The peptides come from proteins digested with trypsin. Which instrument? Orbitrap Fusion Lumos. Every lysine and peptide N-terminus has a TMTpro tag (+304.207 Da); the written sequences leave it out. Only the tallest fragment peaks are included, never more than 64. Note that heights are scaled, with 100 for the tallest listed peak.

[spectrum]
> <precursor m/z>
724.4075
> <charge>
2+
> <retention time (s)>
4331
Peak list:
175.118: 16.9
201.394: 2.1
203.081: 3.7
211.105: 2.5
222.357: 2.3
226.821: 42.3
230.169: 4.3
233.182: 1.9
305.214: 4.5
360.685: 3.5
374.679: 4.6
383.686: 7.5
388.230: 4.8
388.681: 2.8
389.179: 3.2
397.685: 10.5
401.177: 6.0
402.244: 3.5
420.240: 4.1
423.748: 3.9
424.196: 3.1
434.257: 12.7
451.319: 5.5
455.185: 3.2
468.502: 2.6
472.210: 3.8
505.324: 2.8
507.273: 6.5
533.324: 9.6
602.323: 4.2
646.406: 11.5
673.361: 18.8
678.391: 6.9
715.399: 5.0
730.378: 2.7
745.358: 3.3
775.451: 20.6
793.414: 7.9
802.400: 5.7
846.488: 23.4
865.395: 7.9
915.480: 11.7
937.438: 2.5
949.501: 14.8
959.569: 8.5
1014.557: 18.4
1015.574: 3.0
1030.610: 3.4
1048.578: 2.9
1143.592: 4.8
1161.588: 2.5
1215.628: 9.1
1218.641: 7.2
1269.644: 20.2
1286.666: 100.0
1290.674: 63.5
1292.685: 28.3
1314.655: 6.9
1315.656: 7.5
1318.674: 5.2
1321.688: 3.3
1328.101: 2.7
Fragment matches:
  175.118 y1
  602.323 y5
  673.361 y6
  802.400 y7
  915.480 y8
  1014.557 y9
  434.257 b1
  533.324 b2
  646.406 b3
  775.451 b4
  846.488 b5
  959.569 b6
  1030.610 b7
  401.177 y3-NH3
  472.210 y4-NH3
  505.324 a2
  715.399 precursor-H2O^2
  305.214 intact tag
Leading candidate: EVLEALANER, near certain
Precursor error: +0.1 ppm
Bond coverage: 8 of 9
Residues whose order the peaks leave open: N8-E9